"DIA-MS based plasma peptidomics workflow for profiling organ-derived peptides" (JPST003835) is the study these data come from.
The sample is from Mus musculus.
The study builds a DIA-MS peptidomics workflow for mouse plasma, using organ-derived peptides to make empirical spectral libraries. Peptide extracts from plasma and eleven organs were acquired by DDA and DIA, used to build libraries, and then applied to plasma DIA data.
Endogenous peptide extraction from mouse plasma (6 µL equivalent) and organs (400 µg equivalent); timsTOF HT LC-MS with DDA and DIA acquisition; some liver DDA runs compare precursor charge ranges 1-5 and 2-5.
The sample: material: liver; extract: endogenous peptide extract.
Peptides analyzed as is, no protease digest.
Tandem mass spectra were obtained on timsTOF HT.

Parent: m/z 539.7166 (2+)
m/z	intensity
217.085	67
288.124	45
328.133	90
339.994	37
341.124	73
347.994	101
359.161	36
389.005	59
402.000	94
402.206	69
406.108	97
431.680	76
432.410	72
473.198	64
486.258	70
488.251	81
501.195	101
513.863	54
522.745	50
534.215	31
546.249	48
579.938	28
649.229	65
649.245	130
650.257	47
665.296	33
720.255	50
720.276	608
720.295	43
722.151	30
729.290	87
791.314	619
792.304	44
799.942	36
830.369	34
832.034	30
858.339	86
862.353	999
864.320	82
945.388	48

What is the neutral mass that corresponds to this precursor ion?
Multiplying (m/z − 1.00728) by 2 gives a neutral mass of 1077.419 Da.

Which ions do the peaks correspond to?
{"534.215": "y4", "649.245": "y5", "720.276": "y6", "791.314": "y7", "862.353": "y8", "431.680": "y8(2+)", "217.085": "b2", "288.124": "b3", "359.161": "b4", "830.369": "b8", "945.388": "b9", "473.198": "b9(2+)"}

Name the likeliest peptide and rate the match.
SEAAADREDD [99%]

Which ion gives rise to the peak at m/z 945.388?
mz=945.388; ion=b9; description=the first 9 residues (SEAAADRED), charge 1+

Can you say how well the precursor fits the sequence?
Calc. m/z 539.7178, error -2.2 ppm.

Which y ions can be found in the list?
y4, y5, y6, y7 and y8.